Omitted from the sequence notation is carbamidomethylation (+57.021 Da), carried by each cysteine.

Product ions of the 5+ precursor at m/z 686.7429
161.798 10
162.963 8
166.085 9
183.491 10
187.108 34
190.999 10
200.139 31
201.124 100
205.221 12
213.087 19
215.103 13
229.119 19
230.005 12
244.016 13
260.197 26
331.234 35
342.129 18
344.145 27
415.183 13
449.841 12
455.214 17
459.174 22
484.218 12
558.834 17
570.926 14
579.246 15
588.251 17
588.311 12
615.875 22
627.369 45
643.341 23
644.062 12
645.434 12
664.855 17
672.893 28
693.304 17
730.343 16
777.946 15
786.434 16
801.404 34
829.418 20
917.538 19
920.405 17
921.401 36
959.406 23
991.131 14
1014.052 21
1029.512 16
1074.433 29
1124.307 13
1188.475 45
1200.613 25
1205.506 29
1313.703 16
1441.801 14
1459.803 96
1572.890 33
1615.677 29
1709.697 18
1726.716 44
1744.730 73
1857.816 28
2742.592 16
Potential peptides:
1. DITREDGGDDNKSPDELIDDLAKKEETVAKL	confident
Molecular formula: C143H237N39O58
Calculated mass: 3428.6795 Da
Mass error: -0.4 ppm
Share of listed intensity explained: 58%
Backbone bonds with an ion: 15 of 30
Order not fixed by the main ion series: D1-I2, T3-D6, G7-D9, K12-S13, P14-D15, D20-L21, A22-K23, K24-V28, K30-L31
Peak identities: [(200.14, "internal-AK"), (201.12, "a2"), (213.09, "internal-PD"), (229.12, "b2"), (260.20, "y2"), (331.23, "y3"), (342.13, "internal-PDE"), (344.15, "internal-IDD"), (415.18, "internal-DDLA"), (455.21, "internal-PDEL"), (558.83, "y10^2"), (672.89, "y12^2"), (693.30, "b13-18^2"), (730.34, "b6"), (777.95, "y14-18^2"), (917.54, "y8"), (920.41, "b17-18^2"), (959.41, "b9"), (1014.05, "y18^2"), (1074.43, "b10"), (1188.48, "b11"), (1441.80, "y13-18"), (1459.80, "y13"), (1572.89, "y14"), (1615.68, "b15"), (1726.72, "b16-18"), (1744.73, "b16"), (1857.82, "b17")]

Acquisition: In terms of species, the sample is from Caenorhabditis elegans. Conditions of this sample: strain: syp-4::ha(ie29); gfp::cosa-1(meIs8); genotype: HA-tagged SYP-4, GFP-tagged COSA-1; material: meiotic nuclei from germline; time: young adult (48 hours after L1); medium: peptone-enriched nematode growth medium with E. coli OP50; treatment: bait: anti-HA antibody (SYP-4::HA); extract: anti-HA immunoprecipitation, in-gel digestion. Proteins were digested with chymotrypsin.